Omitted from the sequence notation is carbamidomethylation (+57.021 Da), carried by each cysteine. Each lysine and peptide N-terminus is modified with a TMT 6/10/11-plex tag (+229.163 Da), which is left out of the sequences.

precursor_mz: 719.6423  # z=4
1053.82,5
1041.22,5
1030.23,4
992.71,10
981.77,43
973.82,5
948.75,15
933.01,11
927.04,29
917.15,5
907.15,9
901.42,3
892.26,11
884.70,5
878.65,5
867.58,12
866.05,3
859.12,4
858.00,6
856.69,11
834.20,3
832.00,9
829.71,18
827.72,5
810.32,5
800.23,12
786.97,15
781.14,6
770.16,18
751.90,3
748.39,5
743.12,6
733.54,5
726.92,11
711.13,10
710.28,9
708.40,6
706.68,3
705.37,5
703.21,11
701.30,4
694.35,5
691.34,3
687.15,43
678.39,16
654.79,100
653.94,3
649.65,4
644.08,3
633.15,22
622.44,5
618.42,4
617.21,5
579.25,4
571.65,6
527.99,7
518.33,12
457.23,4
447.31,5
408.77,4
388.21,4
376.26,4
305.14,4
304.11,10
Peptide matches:
* VQFDPLNVACKFNNHDAAK (confidence 0.99)
Mods: only the fixed ones | Elemental formula: C120[13C]12H206N31[15N]3O35S | Calculated mass: 2874.5419 Da | Precursor mass error: -0.6 ppm | Intensity explained: 22% | Cleavages seen: 8 of 18 | Protein: Phosphate system positive regulatory protein PHO81 (PHO81, P17442) | Residues: 506-524 | Taxon: Saccharomyces cerevisiae
Peak labels: 457.23 -> b2+, 518.33 -> y3+, 633.15 -> y4+, 678.39 -> b10-H2O++, 687.15 -> b10++, 701.30 -> b4-H2O+, 770.16 -> y5+, 832.00 -> y10++, 867.58 -> y11++, 973.82 -> y13++

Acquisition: The sample analysed here came from Saccharomyces cerevisiae. The sample: run type: fraction series; method: TMT 2-plex, multinotch SPS-MS3, Orbitrap Fusion; fraction: super-fraction 5. Expect fragment mass errors of up to 0.5 m/z.